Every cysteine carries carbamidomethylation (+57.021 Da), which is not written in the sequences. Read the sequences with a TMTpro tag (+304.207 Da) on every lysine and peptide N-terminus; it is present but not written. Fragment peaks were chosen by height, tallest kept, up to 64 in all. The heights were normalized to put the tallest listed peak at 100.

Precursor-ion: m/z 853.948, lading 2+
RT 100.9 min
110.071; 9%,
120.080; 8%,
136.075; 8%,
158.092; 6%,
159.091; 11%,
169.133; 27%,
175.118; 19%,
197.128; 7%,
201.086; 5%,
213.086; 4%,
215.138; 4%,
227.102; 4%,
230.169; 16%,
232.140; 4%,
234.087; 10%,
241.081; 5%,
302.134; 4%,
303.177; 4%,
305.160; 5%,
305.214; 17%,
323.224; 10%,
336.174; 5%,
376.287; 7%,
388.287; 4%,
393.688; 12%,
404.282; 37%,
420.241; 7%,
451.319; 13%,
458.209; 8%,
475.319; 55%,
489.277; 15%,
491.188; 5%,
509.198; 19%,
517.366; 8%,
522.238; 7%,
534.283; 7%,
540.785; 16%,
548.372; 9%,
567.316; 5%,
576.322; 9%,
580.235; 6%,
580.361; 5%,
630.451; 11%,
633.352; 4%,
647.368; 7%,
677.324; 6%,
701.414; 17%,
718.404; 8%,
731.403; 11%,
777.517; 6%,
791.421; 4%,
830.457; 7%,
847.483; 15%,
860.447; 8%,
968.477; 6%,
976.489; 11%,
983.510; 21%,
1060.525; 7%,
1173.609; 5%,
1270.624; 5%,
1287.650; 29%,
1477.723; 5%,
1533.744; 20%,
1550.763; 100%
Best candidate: DNLAEELESVAGR
How sure: very high, 99%
Runners-up: nothing close
Molecular formula: C65[13C]7H120N18[15N]2O27 | Bonds covered: 10 of 12 | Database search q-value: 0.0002 | Protein: Nestin (Nes, Q6P5H2) | Protein positions: 82-94 | Organism: Mus musculus | Precursor neutral mass: 1705.881 Da | Order taken from the database: L7-E8, S9-V10
Explained peaks: 158.092 is y1-17; 175.118 is y1; 232.140 is y2; 303.177 is y3; 305.214 is tag ion; 420.241 is b1; 489.277 is y5; 534.283 is b2; 647.368 is b3; 718.404 is b4; 731.403 is y7; 860.447 is y8; 976.489 is b6; 1060.525 is y10; 1173.609 is y11; 1270.624 is y12-17; 1287.650 is y12

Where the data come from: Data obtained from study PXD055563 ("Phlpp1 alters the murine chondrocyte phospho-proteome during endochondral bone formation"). Derived from Mus musculus. Recorded for this sample: material: chondrocytes; extract: total protein (unenriched); fraction: 01. Proteolytic enzyme: trypsin. Measurements were performed with Orbitrap Fusion Lumos as the instrument.